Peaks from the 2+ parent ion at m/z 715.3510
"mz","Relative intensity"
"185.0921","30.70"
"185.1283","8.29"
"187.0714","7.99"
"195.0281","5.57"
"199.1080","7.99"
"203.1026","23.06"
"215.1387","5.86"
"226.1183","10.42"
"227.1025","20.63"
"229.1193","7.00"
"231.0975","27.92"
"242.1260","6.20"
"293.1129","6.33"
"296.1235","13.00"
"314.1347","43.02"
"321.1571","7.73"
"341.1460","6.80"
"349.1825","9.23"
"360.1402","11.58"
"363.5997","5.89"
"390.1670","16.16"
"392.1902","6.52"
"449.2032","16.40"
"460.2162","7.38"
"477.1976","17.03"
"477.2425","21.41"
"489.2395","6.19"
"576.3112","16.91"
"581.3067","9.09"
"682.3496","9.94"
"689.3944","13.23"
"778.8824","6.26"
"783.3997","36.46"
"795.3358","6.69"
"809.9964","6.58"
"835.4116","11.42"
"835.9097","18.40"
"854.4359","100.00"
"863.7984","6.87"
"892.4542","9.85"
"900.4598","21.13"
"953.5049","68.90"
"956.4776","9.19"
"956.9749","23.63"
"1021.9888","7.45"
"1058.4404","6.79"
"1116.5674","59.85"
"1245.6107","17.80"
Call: SPEYVATTTAAYR
Assignment confidence: near certain, 99%
Modified residues: none | Molecular formula: C63H96N16O22 | Theoretical neutral mass: 1428.6885 Da | Precursor error: -0.7 ppm | Share of listed intensity explained: 62% | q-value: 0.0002 | From protein: Collagenase (prtC, Q8KB99) | Protein positions: 253-265 | Residues the ladder does not order: S1-P2, T9-R13
Identified fragments:
| m/z | ion |
|---|---|
| 185.0921 | b2 |
| 199.1080 | int. PE-CO |
| 203.1026 | int. TT |
| 227.1025 | int. PE |
| 293.1129 | int. EY |
| 296.1235 | b3-H2O |
| 314.1347 | b3 |
| 321.1571 | y2-NH3 |
| 390.1670 | int. PEY |
| 392.1902 | y3-NH3 |
| 449.2032 | a4 |
| 477.1976 | b4 |
| 581.3067 | y5 |
| 682.3496 | y6 |
| 783.3997 | y7 |
| 854.4359 | y8 |
| 953.5049 | y9 |
| 1116.5674 | y10 |
| 1245.6107 | y11 |

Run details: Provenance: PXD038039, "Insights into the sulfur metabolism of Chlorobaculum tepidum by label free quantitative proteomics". Sample organism: Chlorobaculum tepidum TLS. The sample: material: extracellular sulfur globules; time: 40 hours post incubation. Digested with trypsin. The fragments were produced by HCD.